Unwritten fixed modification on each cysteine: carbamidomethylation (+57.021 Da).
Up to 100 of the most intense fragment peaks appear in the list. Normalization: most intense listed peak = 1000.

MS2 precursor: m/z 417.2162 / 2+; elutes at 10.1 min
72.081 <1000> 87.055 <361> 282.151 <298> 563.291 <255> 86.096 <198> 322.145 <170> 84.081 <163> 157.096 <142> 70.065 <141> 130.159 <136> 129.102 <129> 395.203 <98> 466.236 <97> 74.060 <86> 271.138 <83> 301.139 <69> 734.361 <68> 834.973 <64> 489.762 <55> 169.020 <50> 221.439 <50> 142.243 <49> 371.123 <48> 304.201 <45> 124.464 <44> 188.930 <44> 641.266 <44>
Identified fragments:
395.203: y3 +GYR
466.236: y4 +A
563.291: y5 +P
282.151: y5++
734.361: y7 +GN
157.096: b2 +VG
271.138: b3 +N
129.102: a2
70.065: immonium P
72.081: immonium V
87.055: immonium N
Top candidate: VGNPAGYR 0.99
Modifications: none
Cleavages seen: 5 of 7
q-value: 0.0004
Precursor neutral mass: 832.418 Da
Residues whose order the peaks leave open: G6-R8

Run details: The sample: organism: Arabidopsis thaliana; strain: Columbia; material: native 2D gel piece of submerged culture medium; genotype: wild type; medium: B5 liquid medium with 1% sucrose; extract: in-gel Lys-C/trypsin digest. Protein digestion was performed with trypsin. Fragmentation: HCD; instrument: Q Exactive.